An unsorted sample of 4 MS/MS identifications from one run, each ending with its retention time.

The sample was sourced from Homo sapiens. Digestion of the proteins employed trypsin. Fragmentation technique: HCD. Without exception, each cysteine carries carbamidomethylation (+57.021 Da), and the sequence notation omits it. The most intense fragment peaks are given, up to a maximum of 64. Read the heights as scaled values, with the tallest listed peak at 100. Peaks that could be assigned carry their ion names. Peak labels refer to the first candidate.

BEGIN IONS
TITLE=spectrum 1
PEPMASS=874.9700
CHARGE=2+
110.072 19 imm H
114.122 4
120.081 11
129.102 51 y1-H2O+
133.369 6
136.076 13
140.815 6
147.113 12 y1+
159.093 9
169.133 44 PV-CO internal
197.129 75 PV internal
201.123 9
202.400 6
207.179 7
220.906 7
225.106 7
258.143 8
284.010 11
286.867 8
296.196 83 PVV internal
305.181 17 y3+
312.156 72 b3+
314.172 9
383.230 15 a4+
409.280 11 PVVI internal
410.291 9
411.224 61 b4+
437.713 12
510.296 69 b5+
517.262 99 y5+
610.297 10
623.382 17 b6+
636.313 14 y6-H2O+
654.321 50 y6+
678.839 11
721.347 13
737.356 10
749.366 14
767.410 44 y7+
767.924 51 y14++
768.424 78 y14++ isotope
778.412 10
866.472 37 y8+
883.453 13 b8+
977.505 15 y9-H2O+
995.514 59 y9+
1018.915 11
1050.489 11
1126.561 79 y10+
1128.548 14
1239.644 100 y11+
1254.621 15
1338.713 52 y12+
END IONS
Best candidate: VDPVVIMQ[+0.9840]VIHPDGTK
Confidence in the match: 0.99
Next best: none found
tR = 53.7 min

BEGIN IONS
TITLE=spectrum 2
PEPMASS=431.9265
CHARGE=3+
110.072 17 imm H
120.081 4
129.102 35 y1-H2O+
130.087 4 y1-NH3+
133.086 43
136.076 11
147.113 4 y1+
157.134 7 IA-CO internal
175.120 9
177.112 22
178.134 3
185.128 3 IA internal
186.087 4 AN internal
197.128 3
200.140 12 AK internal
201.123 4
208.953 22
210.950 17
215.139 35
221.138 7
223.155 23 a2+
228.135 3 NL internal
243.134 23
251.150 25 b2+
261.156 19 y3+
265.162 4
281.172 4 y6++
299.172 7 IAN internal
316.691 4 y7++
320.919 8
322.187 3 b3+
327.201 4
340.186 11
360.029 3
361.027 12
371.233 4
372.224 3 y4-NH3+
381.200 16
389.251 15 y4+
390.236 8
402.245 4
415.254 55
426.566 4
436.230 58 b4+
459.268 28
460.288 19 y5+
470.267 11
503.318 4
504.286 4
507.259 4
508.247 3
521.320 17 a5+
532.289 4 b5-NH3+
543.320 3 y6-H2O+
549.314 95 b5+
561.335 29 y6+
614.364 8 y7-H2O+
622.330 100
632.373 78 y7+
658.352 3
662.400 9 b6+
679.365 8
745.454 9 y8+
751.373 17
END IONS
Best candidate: HIANLLATAKGGK
Confidence in the match: 0.99
Next best: none found
tR = 28.2 min

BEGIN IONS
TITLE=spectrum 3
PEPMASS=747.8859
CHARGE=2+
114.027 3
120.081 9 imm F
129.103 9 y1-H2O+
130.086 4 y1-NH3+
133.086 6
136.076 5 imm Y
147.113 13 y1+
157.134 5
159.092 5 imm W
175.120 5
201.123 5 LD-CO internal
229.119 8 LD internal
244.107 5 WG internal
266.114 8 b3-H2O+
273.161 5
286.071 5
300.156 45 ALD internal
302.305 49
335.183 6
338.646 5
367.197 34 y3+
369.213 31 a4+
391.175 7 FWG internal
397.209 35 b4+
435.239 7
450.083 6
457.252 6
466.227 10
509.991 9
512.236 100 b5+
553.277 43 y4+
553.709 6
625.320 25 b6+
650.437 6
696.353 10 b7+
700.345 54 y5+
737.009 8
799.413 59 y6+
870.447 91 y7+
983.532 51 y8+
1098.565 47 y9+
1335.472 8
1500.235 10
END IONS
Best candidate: [-17.0265]-QTALDIAVFWGYK
Confidence in the match: 0.99
Next best: none found
tR = 57.9 min

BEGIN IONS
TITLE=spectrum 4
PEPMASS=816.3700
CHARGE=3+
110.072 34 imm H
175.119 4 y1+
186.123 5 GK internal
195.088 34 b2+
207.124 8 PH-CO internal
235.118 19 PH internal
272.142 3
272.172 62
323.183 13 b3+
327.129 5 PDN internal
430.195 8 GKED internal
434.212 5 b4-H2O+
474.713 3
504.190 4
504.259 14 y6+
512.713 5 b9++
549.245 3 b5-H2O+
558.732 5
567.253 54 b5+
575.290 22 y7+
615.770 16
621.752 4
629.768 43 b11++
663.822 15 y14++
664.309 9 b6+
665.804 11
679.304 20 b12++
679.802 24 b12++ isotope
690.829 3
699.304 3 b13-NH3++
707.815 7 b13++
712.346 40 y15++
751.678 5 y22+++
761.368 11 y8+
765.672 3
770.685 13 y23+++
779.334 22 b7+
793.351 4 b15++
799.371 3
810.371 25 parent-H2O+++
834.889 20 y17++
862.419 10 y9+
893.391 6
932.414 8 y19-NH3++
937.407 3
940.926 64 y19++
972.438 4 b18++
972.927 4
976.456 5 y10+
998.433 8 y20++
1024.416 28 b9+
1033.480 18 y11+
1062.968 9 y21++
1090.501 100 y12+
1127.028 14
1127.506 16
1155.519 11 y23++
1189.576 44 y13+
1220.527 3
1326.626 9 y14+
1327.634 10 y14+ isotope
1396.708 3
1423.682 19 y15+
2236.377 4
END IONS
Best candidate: HGKEDPDNMPHVGGNTWAGGTGGR
Confidence in the match: 0.99
Next best: none found
tR = 29.4 min